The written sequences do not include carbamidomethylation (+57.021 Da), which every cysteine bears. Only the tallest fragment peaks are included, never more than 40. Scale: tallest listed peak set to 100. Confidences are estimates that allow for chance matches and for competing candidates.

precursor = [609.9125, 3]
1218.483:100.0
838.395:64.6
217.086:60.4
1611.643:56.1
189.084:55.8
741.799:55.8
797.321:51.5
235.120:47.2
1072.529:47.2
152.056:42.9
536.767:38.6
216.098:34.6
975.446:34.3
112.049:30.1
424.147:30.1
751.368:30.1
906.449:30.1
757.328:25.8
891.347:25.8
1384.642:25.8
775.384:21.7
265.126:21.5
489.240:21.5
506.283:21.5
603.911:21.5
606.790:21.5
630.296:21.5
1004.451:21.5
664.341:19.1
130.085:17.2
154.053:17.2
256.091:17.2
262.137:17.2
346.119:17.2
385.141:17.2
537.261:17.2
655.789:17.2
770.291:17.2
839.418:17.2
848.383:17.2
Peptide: SEEGDGT[Phospho]PHSSASPFSR
Estimated probability: 0.99
Mods: phosphorylation on T7
Molecular formula: C71H107N22O33P
Calculated monoisotopic mass: 1826.7109 Da
Precursor error: +2.6 ppm
Matched intensity: 57%
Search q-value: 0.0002
Observed mass: 1826.716 Da
Identified fragments:
- y6, 664.34
- y7, 751.37
- y8, 838.40
- y9, 975.45
- y10, 1072.53
- y10(2+), 536.77
- y12(2+), 655.79
- y14(2+), 741.80
- y15, 1611.64
- b2, 217.09
- b3, 346.12
- y4-NH3, 489.24
- y12-H3PO4(2+), 606.79
- y14-H3PO4, 1384.64
- y15-H3PO4(2+), 757.33
- y15-H2O(2+), 797.32
- b4-H2O, 385.14
- a2, 189.08
- p-H2O(3+), 603.91
- PH internal, 235.12

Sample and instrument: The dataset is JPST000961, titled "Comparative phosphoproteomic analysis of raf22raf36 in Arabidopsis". Sample source (organism): Arabidopsis thaliana. The digesting enzyme was trypsin. Instrument for these spectra: TripleTOF 5600.